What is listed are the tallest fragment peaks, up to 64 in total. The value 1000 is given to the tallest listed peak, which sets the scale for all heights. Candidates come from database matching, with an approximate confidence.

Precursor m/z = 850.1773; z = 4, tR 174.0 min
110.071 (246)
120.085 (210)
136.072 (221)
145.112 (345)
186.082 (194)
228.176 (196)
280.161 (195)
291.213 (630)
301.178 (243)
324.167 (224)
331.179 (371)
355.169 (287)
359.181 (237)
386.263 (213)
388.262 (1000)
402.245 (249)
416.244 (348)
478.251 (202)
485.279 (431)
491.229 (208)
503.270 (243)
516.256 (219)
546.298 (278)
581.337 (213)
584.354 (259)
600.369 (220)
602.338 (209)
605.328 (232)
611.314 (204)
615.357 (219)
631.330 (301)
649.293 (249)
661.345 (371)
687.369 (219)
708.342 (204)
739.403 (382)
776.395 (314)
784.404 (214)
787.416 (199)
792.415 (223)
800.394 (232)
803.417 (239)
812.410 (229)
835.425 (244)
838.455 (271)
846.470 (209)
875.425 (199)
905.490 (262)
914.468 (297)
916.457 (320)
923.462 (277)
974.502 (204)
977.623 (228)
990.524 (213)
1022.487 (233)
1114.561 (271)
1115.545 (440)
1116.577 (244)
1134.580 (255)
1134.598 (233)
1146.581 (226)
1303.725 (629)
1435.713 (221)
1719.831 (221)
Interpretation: [+144.1021]-K[+144.1021]EDDGTVTIGMTSYAC[+45.9877]ALAGQIVSYTPK[+144.1021]
Chance of being right: 0.90
PTMs: an iTRAQ 4-plex tag on the N-terminus, an iTRAQ 4-plex tag on K1, methylthio (MMTS) blocking on C16 and an iTRAQ 4-plex tag on K28 | Elemental formula: C139[13C]9H241N34[15N]3O47S3 | Calculated mass: 3396.6981 Da | Precursor error: -5.3 ppm | Cleavages seen: 8 of 27 | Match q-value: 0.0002 | From protein: Glycine cleavage system H protein (gcvH, A0A2W1KMN8) | Taxon: Acidithiobacillus ferrooxidans | Observed mass: 3396.680 Da | Order taken from the database: K1-D4, G5-T8, I9-M11, T12-S13, Y14-I22, S24-T26
Assigned peaks:
110.071 (246) <unassigned>
120.085 (210) <unassigned>
136.072 (221) <Y immonium>
145.112 (345) <unassigned>
186.082 (194) <unassigned>
228.176 (196) <unassigned>
280.161 (195) <unassigned>
291.213 (630) <y1>
301.178 (243) <unassigned>
324.167 (224) <unassigned>
331.179 (371) <unassigned>
355.169 (287) <unassigned>
359.181 (237) <unassigned>
386.263 (213) <unassigned>
388.262 (1000) <y2>
402.245 (249) <unassigned>
416.244 (348) <unassigned>
478.251 (202) <unassigned>
485.279 (431) <unassigned>
491.229 (208) <unassigned>
503.270 (243) <unassigned>
516.256 (219) <unassigned>
546.298 (278) <unassigned>
581.337 (213) <unassigned>
584.354 (259) <unassigned>
600.369 (220) <unassigned>
602.338 (209) <unassigned>
605.328 (232) <unassigned>
611.314 (204) <unassigned>
615.357 (219) <unassigned>
631.330 (301) <unassigned>
649.293 (249) <unassigned>
661.345 (371) <unassigned>
687.369 (219) <unassigned>
708.342 (204) <unassigned>
739.403 (382) <y5>
776.395 (314) <b4>
784.404 (214) <unassigned>
787.416 (199) <unassigned>
792.415 (223) <unassigned>
800.394 (232) <unassigned>
803.417 (239) <unassigned>
812.410 (229) <b13++>
835.425 (244) <unassigned>
838.455 (271) <y6>
846.470 (209) <unassigned>
875.425 (199) <unassigned>
905.490 (262) <unassigned>
914.468 (297) <unassigned>
916.457 (320) <b6-H2O>
923.462 (277) <unassigned>
974.502 (204) <unassigned>
977.623 (228) <unassigned>
990.524 (213) <unassigned>
1022.487 (233) <unassigned>
1114.561 (271) <unassigned>
1115.545 (440) <unassigned>
1116.577 (244) <b8-H2O>
1134.580 (255) <b8>
1134.598 (233) <unassigned>
1146.581 (226) <unassigned>
1303.725 (629) <y11-NH3>
1435.713 (221) <b11>
1719.831 (221) <unassigned>

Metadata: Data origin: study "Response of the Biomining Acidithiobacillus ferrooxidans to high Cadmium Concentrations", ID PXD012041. organism=Acidithiobacillus ferrooxidans ATCC 53993. Sample details: strain: ATCC 53993; material: cells; itraq mix: control (114), adapted to 100 mM CdSO4 (115), 60 min shock in 75 mM CdSO4 (116). Proteins were subjected to digestion with trypsin. Spectra from TripleTOF 5600.